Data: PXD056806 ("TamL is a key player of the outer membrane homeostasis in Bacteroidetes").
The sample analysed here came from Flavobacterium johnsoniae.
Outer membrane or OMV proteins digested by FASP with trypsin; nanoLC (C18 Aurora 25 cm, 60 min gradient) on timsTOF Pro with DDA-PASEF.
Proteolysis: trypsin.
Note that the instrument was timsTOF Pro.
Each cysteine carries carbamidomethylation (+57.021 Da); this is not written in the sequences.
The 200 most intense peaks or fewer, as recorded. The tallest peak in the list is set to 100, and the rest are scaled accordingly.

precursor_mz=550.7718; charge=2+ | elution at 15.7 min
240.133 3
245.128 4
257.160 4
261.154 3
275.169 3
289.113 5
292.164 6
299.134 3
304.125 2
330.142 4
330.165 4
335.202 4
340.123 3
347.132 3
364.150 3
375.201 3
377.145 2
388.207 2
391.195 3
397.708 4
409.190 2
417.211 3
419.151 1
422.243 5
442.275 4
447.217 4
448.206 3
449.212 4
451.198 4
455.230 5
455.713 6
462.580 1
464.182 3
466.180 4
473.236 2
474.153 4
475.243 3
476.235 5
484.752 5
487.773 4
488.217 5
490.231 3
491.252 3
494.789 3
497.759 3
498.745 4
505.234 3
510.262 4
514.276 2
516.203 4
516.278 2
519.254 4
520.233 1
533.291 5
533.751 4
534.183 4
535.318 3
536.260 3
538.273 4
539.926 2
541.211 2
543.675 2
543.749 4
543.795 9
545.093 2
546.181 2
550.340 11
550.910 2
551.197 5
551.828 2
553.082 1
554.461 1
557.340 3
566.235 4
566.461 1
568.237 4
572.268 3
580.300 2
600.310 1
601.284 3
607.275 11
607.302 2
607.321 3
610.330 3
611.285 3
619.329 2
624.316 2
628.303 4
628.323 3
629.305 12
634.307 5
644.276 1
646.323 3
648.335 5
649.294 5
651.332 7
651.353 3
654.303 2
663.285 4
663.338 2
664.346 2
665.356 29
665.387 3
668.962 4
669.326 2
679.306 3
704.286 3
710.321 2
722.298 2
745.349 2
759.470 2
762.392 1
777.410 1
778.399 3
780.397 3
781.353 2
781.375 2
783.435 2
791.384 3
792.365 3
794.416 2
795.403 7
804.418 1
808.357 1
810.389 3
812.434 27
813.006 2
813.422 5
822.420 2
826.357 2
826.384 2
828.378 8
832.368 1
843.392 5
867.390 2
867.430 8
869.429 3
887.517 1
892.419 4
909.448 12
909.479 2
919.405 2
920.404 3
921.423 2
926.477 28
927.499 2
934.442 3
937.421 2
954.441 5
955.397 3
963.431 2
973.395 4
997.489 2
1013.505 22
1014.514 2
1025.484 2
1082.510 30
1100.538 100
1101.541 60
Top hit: SSNFDKFQK
Confidence: very strong
Alternative assignments: none close
Modifications: none; Chemical formula: C49H73N13O16; Precursor mass error: -0.7 ppm; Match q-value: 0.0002; Species: Flavobacterium johnsoniae; Residues the ladder does not order: D5-K6
Fragment matches: [(275.17, "y2"), (422.24, "y3"), (665.36, "y5"), (812.43, "y6"), (926.48, "y7"), (1013.51, "y8"), (289.11, "b3"), (679.31, "b6"), (826.36, "b7"), (954.44, "b8"), (257.16, "y2-H2O"), (648.34, "y5-NH3"), (794.42, "y6-H2O"), (795.40, "y6-NH3"), (397.71, "y6-H2O^2+"), (909.45, "y7-NH3"), (455.23, "y7-NH3^2+"), (498.75, "y8-NH3^2+"), (419.15, "b4-NH3"), (534.18, "b5-NH3"), (808.36, "b7-H2O"), (937.42, "b8-NH3"), (1100.54, "p"), (377.15, "NFD internal"), (391.20, "FDK internal"), (519.25, "DKFQ internal"), (1014.51, "y8 13C"), (1101.54, "p 13C")]